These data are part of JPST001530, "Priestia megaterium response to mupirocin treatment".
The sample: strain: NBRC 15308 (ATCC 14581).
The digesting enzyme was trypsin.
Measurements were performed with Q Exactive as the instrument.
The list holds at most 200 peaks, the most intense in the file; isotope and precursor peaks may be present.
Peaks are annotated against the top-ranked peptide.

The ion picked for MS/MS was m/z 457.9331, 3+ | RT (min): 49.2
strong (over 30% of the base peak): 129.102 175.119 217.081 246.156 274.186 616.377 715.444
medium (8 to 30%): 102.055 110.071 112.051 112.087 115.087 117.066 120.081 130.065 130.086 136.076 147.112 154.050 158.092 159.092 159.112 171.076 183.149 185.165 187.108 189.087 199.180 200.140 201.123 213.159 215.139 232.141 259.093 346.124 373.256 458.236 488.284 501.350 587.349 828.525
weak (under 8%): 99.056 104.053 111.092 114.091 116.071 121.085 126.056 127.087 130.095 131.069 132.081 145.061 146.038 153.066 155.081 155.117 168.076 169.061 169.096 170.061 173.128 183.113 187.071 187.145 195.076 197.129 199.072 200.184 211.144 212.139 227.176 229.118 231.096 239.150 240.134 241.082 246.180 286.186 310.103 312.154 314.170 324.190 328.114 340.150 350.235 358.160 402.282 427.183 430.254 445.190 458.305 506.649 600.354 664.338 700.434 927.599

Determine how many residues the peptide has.
Residues: 12.

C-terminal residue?
Lysine, i.e. K.

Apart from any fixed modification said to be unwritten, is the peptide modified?
No, none to report.

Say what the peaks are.
102.055: imm(E), 112.087: imm(R-NH3), 129.102: y1-H2O, 130.086: y1-NH3, 147.112: y1, 159.112: a2, 169.096: b2-H2O, 187.108: b2, 286.186: y2-NH3, 314.170: int(VDV), 328.114: int(SEE-H2O), 340.150: int(EEV-H2O), 346.124: int(SEE), 358.160: int(EEV), 402.282: y3, 427.183: b4-H2O, 445.190: b4, 501.350: y4, 616.377: y5, 715.444: y6, 828.525: y7, 927.599: y8

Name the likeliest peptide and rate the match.
VSEEVLVDVVRK 0.99